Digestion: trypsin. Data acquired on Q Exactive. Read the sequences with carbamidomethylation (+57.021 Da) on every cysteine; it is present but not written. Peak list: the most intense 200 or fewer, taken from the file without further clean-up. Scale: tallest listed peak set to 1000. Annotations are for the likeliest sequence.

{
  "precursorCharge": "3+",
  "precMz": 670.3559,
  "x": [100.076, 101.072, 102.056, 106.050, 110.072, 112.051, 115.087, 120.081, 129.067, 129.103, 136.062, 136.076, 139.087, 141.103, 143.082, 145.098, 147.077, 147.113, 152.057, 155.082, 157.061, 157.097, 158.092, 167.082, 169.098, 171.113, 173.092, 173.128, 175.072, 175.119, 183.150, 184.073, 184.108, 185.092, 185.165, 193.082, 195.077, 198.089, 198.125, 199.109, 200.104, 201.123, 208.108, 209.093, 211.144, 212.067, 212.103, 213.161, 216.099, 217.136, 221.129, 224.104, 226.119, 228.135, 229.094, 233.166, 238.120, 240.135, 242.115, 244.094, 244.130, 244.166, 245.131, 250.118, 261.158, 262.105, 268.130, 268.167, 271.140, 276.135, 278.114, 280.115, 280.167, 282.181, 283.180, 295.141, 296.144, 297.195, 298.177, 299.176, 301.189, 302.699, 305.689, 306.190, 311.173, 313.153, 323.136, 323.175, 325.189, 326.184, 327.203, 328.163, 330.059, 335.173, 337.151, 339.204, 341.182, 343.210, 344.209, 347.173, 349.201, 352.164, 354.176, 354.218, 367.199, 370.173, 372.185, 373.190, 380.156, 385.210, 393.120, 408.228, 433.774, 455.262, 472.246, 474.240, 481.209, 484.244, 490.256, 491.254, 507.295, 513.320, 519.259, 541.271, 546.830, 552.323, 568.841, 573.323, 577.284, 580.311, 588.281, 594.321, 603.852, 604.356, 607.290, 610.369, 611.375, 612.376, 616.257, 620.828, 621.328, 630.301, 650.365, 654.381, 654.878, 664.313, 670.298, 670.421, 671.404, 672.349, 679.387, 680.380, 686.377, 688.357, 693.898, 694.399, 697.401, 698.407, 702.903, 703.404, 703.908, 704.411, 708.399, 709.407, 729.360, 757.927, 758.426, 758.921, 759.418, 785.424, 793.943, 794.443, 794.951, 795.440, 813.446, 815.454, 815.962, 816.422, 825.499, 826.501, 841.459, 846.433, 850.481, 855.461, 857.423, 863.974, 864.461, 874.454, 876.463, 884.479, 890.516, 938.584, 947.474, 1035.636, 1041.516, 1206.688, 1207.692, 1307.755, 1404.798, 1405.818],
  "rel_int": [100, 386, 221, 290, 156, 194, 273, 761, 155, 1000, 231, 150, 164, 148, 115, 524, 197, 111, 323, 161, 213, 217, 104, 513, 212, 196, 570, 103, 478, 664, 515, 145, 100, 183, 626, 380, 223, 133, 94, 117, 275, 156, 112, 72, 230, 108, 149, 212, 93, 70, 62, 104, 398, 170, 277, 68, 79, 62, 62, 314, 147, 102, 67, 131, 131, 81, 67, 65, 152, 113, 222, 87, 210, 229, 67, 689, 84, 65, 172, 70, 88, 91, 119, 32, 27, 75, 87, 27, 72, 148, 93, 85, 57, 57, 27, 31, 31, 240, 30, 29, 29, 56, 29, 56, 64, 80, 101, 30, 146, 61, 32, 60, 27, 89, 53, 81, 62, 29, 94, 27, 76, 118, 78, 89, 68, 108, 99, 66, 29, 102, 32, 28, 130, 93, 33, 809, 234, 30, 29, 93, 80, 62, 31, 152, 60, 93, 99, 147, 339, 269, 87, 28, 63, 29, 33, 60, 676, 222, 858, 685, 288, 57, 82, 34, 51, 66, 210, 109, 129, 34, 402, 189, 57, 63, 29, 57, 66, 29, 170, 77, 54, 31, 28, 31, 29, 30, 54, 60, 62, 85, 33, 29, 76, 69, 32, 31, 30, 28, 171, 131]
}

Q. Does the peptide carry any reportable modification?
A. The answer is yes: phosphorylation on S3.

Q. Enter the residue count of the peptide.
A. Length: 20 residues.

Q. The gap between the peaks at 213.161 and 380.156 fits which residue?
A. The gap equals 166.995 and corresponds to serine (S) with phosphorylation, which has a residue mass of 166.998.

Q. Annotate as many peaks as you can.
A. 101.072 [immonium Q]; 158.092 [y(1)-17]; 175.119 [y(1)]; 185.165 [a(2)]; 198.089 [int. TGG-18]; 212.103 [int. GGP]; 213.161 [b(2)]; 216.099 [int. TGG]; 224.104 [int. SPG-18]; 242.115 [int. SPG]; 268.167 [int. GPL]; 282.181 [b(3)-98]; 305.689 [y(6)^2]; 306.190 [y(6)^2 isotope]; 313.153 [int. PTGG]; 323.175 [int. PQP]; 325.189 [int. GGPL]; 326.184 [y(3)-17]; 339.204 [int. GLPA]; 343.210 [y(3)]; 349.201 [y(7)^2]; 352.164 [a(3)]; 370.173 [int. PTGGG]; 380.156 [b(3)]; 393.120 [int. S[Phospho]PQ]; 507.295 [b(5)-98]; 513.320 [y(5)]; 546.830 [y(11)^2]; 603.852 [y(13)^2]; 604.356 [y(13)^2 isotope]; 610.369 [y(6)]; 611.375 [y(6) isotope]; 612.376 [y(6) 2nd isotope]; 654.381 [y(14)^2]; 654.878 [y(14)^2 isotope]; 679.387 [y(7)-18]; 680.380 [y(7)-17]; 693.898 [y(15)-18^2]; 694.399 [y(15)-17^2]; 697.401 [y(7)]; 698.407 [y(7) isotope]; 702.903 [y(15)^2]; 703.404 [y(15)^2 isotope]; 703.908 [y(15)^2 2nd isotope]; 704.411 [y(15)^2 3rd isotope]; 757.927 [y(16)-18^2]; 758.426 [y(16)-17^2]; 758.921 [y(16)-17^2 isotope]; 759.418 [y(16)-17^2 2nd isotope]; 815.454 [y(17)^2]; 815.962 [y(17)^2 isotope]; 825.499 [y(8)]; 826.501 [y(8) isotope]; 876.463 [b(10)-98]; 938.584 [y(9)]; 1035.636 [y(10)]; 1206.688 [y(13)]; 1207.692 [y(13) isotope]; 1307.755 [y(14)]; 1404.798 [y(15)]

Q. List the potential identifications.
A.
1. VIS[Phospho]PQPTGGGPLKSPGLPAR (almost certain)

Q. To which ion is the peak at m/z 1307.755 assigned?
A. mz=1307.755; ion=y(14); description=the last 14 residues (TGGGPLKSPGLPAR), charge 1+

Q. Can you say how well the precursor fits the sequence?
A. Computed m/z 670.3575, giving -2.4 ppm error.

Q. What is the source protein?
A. Calponin-homology (CH) domain-containing protein (NCU00277, Q7RZT7), residues 151 to 170.